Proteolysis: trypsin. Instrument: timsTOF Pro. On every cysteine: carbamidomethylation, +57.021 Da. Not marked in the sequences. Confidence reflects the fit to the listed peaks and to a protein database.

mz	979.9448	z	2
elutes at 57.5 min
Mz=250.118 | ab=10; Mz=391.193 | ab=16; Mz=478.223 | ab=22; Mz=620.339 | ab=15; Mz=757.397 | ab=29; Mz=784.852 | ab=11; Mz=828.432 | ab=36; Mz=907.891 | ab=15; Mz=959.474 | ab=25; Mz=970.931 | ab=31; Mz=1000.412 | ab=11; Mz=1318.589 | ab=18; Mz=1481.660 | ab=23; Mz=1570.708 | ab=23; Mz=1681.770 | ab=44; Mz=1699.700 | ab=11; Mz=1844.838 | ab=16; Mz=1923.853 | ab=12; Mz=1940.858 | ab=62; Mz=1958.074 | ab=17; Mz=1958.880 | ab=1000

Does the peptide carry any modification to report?
No, nothing to report.

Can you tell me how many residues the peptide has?
The peptide is 16 residues long.

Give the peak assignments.
a2 = 250.118 | b3 = 391.193 | b4 = 478.223 | y5 = 620.339 | y6 = 757.397 | y13(2+) = 784.852 | y7 = 828.432 | y8 = 959.474 | precursor-H2O(2+) = 970.931 | b8 = 1000.412 | y11 = 1318.589 | y12 = 1481.660 | y14 = 1681.770 | b14 = 1699.700 | y15 = 1844.838 | precursor = 1958.880

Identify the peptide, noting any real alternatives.
NYLSYCQAMAHSCLIK
Match confidence: 99%

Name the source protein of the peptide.
trypsin (cfi, A0A8D0DBK5, Sander lucioperca), residues 105 to 120.